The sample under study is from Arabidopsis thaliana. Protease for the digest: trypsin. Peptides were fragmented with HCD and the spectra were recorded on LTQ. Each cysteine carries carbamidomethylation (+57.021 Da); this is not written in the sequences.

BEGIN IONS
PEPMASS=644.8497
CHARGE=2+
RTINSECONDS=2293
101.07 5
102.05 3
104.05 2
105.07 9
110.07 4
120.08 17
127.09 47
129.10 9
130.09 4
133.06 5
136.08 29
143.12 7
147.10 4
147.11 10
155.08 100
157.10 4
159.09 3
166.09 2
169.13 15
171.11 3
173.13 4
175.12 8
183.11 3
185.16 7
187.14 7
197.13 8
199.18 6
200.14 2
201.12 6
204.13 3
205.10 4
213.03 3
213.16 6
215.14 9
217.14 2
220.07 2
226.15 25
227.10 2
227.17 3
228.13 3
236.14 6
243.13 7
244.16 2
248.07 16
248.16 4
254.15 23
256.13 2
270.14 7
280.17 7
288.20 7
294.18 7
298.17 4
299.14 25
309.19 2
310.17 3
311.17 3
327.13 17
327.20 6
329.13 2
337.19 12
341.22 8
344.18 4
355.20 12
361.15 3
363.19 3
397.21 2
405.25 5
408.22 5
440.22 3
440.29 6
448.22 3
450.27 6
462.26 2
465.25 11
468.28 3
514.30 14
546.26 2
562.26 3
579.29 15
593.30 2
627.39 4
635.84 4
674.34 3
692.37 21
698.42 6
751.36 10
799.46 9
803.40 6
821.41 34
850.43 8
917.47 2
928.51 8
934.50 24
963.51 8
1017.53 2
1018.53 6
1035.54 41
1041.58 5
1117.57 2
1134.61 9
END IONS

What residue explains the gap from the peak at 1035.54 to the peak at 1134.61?
With a residue mass of 99.07, valine (V) matches the gap of 99.07.

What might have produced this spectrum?
GPVTLELNGNFK
Estimated probability: 0.99

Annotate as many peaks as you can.
155.08: b2+, 127.09: a2+, 1035.54: y9+, 821.41: y7+, 226.15: a3+, 934.50: y8+, 254.15: b3+, 692.37: y6+, 120.08: F immonium, 579.29: y5+, 169.13: PV-CO internal, 355.20: b4+, 337.19: b4-H2O+, 465.25: y4+, 147.11: y1+, 129.10: y1-H2O+, 215.14: TL internal, 1134.61: y10+, 197.13: PV internal, 187.14: TL-CO internal, 280.17: PVT-H2O internal, 294.18: y2+, 243.13: LE internal, 236.14: b3-H2O+, 440.29: a5+, 803.40: y7-H2O+, 327.20: a4+, 201.12: VT internal, 450.27: b5-H2O+, 1018.53: y9-NH3+, 408.22: y3+, 298.17: PVT internal, 344.18: TLE internal, 130.09: y1-NH3+, 173.13: VT-CO internal, 635.84: prec-H2O++, 228.13: LN internal, 448.22: y4-NH3+, 562.26: y5-NH3+, 102.05: E immonium, 468.28: b5+, 183.11: VT-H2O internal, 200.14: LN-CO internal, 1017.53: y9-H2O+, 917.47: y8-NH3+

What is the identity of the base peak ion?
Ion: b2+. m/z: 155.08. Corresponds to the first 2 residues (GP), charge 1+.

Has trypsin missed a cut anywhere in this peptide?
None were missed.